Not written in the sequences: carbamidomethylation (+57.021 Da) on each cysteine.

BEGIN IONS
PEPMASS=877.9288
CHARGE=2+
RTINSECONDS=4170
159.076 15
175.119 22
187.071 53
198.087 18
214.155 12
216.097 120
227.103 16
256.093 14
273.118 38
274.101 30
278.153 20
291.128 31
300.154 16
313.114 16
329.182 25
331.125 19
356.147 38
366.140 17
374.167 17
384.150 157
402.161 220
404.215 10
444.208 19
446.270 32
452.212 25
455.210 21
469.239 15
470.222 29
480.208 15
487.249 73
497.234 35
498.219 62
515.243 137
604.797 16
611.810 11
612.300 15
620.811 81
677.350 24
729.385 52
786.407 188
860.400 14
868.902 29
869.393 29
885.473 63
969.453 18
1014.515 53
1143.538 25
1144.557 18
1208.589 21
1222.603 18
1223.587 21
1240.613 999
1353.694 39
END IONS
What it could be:
- ADSQIPEEVGPGEASLR (0.99)
Modifications: none
Elemental formula: C73H119N21O29
Theoretical neutral mass: 1753.8483 Da
Precursor mass error: -3.0 ppm
Explained intensity: 87%
Backbone bonds with an ion: 11 of 16
Protein: Vacuolar ATPase assembly protein VMA22 (Ccdc115, G3HXE0)
Observed mass: 1753.843 Da
Residues the ladder does not order: A1-D2, P11-E13, A14-L16
Assigned peaks:
a2 159.076
y1 175.119
b2 187.071
int(SQ-H2O) 198.087
int(SQ) 216.097
int(PE) 227.103
b3-H2O 256.093
b3 274.101
int(DSQ-H2O) 313.114
int(SQI) 329.182
int(DSQ) 331.125
a4 374.167
b4-H2O 384.150
b4 402.161
int(DSQI) 444.208
y4 446.270
int(PEEV) 455.210
a5 487.249
b5-H2O 497.234
b5-NH3 498.219
b5 515.243
y12-H2O++ 611.810
b6 612.300
y12++ 620.811
y13++ 677.350
y7 729.385
y8 786.407
y9 885.473
b9 969.453
y10 1014.515
y12-H2O 1222.603
y12-NH3 1223.587
y12 1240.613
y13 1353.694

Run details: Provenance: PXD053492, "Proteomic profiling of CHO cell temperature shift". This sample is of Cricetulus griseus origin. Conditions of this sample: strain: CHO-K1 (monoclonal antibody producing); material: cells; medium: SFM-II; treatment: temperature shift to 31 °C. Cleaved with trypsin. Fragmentation was carried out by HCD, with Orbitrap Eclipse as the instrument.